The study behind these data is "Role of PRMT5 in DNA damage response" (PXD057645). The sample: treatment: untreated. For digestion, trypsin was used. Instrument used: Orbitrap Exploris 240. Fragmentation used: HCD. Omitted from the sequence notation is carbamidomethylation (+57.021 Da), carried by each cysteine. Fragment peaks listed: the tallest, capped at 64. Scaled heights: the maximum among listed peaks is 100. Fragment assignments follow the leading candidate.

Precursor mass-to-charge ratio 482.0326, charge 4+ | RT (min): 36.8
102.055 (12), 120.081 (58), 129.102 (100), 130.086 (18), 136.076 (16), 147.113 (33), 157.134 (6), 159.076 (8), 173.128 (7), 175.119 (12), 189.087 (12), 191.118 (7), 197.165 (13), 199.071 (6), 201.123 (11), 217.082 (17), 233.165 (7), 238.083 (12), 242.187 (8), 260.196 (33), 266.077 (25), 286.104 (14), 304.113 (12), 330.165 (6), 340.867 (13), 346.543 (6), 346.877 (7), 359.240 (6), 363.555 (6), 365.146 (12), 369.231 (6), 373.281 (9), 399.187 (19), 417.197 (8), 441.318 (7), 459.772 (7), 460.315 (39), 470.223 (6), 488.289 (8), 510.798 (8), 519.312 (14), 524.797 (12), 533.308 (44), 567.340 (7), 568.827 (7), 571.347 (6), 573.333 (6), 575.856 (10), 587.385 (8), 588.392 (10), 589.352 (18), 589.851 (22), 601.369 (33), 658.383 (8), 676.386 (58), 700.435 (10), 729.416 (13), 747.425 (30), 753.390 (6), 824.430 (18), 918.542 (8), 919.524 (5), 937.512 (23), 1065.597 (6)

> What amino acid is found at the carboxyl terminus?
Lysine (K)

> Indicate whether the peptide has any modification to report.
No, nothing to report.

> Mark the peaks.
147.113 → y1
260.196 → y2
373.281 → y3
460.315 → y4
589.352 → y5
676.386 → y6
747.425 → y7
242.187 → b2
441.318 → b4
918.542 → b8
459.772 → b8^2+
533.308 → b9^2+
589.851 → b10^2+
129.102 → y1-H2O
130.086 → y1-NH3
571.347 → y5-H2O
658.383 → y6-H2O
729.416 → y7-H2O
524.797 → b9-NH3^2+
159.076 → internal AS
173.128 → internal SL-CO
189.087 → internal SE-CO
199.071 → internal SE-H2O
201.123 → internal SL
217.082 → internal SE
286.104 → internal SES-H2O
304.113 → internal SES
330.165 → internal ESL
417.197 → internal SESL
102.055 → E immonium
120.081 → F immonium
136.076 → Y immonium

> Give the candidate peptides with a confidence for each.
#1 KLAKKYDAFLASESLIK [very high]

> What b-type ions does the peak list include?
b2, b4, b8, b9 and b10.

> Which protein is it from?
Large ribosomal subunit protein uL1 (RPL10A, P62906), residues 102 to 118.

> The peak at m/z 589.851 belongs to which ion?
The m/z 589.851 peak is b10^2+, meaning the first 10 residues (KLAKKYDAFL), charge 2+.